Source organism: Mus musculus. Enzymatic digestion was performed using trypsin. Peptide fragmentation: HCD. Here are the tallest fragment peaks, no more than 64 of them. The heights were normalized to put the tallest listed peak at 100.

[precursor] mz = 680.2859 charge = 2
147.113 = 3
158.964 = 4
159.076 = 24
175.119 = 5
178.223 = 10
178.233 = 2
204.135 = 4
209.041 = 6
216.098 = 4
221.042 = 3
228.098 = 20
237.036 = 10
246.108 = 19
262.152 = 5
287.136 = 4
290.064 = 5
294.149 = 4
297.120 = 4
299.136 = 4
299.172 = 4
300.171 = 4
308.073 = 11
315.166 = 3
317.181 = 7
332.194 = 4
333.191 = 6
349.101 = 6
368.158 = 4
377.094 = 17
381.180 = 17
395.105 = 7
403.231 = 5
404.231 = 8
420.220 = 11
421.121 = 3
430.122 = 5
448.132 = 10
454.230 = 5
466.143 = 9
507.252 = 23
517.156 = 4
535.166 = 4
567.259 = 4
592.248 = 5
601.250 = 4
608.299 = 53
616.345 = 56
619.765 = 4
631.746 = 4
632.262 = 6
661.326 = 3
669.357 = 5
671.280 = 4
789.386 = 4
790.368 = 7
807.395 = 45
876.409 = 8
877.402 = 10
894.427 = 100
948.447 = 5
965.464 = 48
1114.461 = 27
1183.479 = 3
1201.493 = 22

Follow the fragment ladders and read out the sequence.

Given a precursor m/z of 680.2859 and a charge of 2+, the neutral mass equals 1358.557 Da.

y series, C-terminal residue first, counted from water plus a proton (19.018):
y1 175.119: +156.101 = R
y2 262.152: +87.033 = S
y3 333.191: +71.039 = A
y4 420.220: +87.029 = S
y5 507.252: +87.032 = S
y6 608.299: +101.047 = T
y8 807.395: +199.096 = a gap, perhaps A + Q
y9 894.427: +87.032 = S
y10 965.464: +71.037 = A
y11 1114.461: +148.997 = C(+45.99)
y12 1201.493: +87.032 = S
Whole peptide (MH+) minus the last y ion: 158.07 = a gap, perhaps A + S, or G + T

b-ion series, N-terminus onward, starting at 1.007 (a proton):
b2 159.076: +158.069 = a gap, perhaps A + S, or G + T
b3 246.108: +87.032 = S
b4 395.105: +148.997 = C(+45.99)
b5 466.143: +71.038 = A

Combined: {158.069}SC[Methylthio]AS{199.096}TSSASR. These steps give only the mass of each gap.

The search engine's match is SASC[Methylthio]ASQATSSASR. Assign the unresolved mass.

158.069 = SA (calculated 158.069)
199.096 = QA (calculated 199.096)
Whole peptide: calculated 1358.555 Da, measured 1358.557.

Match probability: 99%
Annotated peaks:
- y(1), 175.12
- y(2), 262.15
- y(3), 333.19
- y(4), 420.22
- y(5), 507.25
- y(6), 608.30
- y(8), 807.40
- y(9), 894.43
- y(10), 965.46
- y(11), 1114.46
- y(12), 1201.49
- y(12)^2+, 601.25
- b(2), 159.08
- b(3), 246.11
- b(4), 395.11
- b(5), 466.14
- y(7)-18, 661.33
- y(8)-18, 789.39
- y(8)-17, 790.37
- y(9)-18, 876.41
- y(9)-17, 877.40
- y(12)-18, 1183.48
- y(12)-18^2+, 592.25
- b(3)-18, 228.10
- b(4)-18, 377.09
- b(5)-18, 448.13
- b(6)-18, 535.17
- prec-18^2+, 671.28
- int. SC[Methylthio]-28, 209.04
- int. SQ, 216.10
- int. C[Methylthio]A, 221.04
- int. SC[Methylthio], 237.04
- int. ASQ, 287.14
- int. ASC[Methylthio]-18, 290.06
- int. ASC[Methylthio], 308.07